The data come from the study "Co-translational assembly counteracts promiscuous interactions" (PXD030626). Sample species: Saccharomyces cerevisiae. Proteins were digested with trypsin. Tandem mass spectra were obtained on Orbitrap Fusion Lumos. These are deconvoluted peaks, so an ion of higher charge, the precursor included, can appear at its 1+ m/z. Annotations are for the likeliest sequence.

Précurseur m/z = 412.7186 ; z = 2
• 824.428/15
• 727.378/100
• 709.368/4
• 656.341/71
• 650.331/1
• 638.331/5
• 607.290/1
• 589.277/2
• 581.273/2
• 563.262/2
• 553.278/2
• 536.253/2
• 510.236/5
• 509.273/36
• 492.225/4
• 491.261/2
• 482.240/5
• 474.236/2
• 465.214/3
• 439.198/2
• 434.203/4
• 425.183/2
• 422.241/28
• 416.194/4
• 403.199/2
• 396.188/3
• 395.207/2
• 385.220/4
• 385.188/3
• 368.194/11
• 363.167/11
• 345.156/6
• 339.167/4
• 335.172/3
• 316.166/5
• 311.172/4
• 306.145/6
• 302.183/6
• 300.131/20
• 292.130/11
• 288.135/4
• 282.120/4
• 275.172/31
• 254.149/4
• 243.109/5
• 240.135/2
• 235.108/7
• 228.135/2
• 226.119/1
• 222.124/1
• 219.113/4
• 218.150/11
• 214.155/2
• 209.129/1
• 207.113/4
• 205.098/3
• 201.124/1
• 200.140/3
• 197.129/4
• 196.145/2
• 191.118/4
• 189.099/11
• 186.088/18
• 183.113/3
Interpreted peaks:
- 727.38: y7
- 656.34: y6
- 509.27: y5
- 275.17: y3
- 422.24: y4
- 824.43: precursor
- 218.15: y2
- 292.13: internal SFG
- 363.17: internal SFGA
- 235.11: internal FS
- 306.15: internal AFS
- 638.33: y6-18
- 316.17: b3
- 288.14: internal AFS-18
- 219.11: internal AF
- 207.11: internal FS-28
- 709.37: y7-18
- 191.12: internal AF-28
- 200.14: y2-18
- 205.10: internal FG
- 385.19: b4-18
- 439.20: internal FSFG
- 403.20: b4
- 491.26: y5-18
- 589.28: b6-18
- 201.12: y2-17
- 607.29: b6
Best candidate: PAFSFGAK
Estimated confidence: almost certain, 99%
Formula: C40H57N9O10 | Theoretical neutral mass: 823.4228 Da | Explained intensity: 70% | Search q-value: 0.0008 | Source protein: Nucleoporin NSP1 (NSP1, P14907) | Taxon: Saccharomyces cerevisiae | Measured neutral mass: 823.423 Da